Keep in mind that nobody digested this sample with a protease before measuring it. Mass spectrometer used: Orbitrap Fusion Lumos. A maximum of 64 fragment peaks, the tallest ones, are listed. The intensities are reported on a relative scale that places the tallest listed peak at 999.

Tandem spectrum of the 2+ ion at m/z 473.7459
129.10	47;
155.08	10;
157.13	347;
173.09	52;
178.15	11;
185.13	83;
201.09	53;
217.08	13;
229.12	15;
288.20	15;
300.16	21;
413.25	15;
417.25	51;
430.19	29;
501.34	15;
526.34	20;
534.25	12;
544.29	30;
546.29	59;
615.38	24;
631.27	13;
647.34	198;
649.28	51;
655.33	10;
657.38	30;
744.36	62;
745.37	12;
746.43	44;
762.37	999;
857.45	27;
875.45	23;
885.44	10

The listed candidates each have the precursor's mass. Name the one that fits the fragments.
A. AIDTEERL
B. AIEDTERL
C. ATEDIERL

A, AIDTEERL. How many b and y ions does each candidate match? 8 for A, 5 for B and 4 for C.

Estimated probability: 99%
Peak identities: 157.13 -> a2, 185.13 -> b2, 217.08 -> internal DT, 229.12 -> internal ID, 288.20 -> y2, 300.16 -> b3, 417.25 -> y3, 546.29 -> y4, 647.34 -> y5, 744.36 -> y6-H2O, 762.37 -> y6, 875.45 -> y7